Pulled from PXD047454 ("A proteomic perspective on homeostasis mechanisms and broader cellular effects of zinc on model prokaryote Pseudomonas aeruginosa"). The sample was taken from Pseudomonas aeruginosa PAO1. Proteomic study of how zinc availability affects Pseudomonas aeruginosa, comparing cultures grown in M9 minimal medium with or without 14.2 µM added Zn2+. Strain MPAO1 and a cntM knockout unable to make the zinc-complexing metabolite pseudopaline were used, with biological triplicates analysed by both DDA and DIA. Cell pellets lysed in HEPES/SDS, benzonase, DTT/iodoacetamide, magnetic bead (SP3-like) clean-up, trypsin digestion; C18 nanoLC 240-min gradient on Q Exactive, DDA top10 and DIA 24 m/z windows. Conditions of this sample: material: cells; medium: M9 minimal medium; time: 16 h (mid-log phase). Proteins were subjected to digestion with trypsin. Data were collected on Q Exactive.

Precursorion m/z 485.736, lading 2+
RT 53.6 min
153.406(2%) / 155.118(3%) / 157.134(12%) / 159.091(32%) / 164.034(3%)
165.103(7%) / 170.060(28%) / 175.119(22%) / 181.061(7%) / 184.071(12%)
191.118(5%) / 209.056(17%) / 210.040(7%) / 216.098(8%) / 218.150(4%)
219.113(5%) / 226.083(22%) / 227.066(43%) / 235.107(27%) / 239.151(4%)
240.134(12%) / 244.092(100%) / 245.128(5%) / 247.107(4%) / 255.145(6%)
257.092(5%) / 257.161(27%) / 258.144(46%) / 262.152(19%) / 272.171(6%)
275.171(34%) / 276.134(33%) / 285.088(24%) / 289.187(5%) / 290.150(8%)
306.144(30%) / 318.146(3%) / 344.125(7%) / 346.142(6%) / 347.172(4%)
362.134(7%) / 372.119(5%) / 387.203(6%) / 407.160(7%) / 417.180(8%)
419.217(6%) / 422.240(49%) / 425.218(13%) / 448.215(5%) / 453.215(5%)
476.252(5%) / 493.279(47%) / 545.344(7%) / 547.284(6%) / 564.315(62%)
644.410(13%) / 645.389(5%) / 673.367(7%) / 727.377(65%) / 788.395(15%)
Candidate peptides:
  DQYAAFQK, probability 99%
PTMs: none
Formula: C44H63N11O14
Bond coverage: 5 of 7
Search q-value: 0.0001
Source protein: thioredoxin-dependent peroxiredoxin (bcp, Q9I4W5)
Residues: 54-61
Observed mass: 969.457 Da
Stretches of unproven order: D1-Q2, Q7-K8
Interpreted peaks:
int AF-CO 191.118
a2 216.098
int AF 219.113
b2-H2O 226.083
b2-NH3 227.066
int YA 235.107
b2 244.092
y2-H2O 257.161
y2-NH3 258.144
y2 275.171
int FQ 276.134
int AAF 290.150
int YAA 306.144
int AFQ 347.172
b3 407.160
y3 422.240
int YAAF 453.215
y4-NH3 476.252
y4 493.279
y5-NH3 547.284
y5 564.315
y6 727.377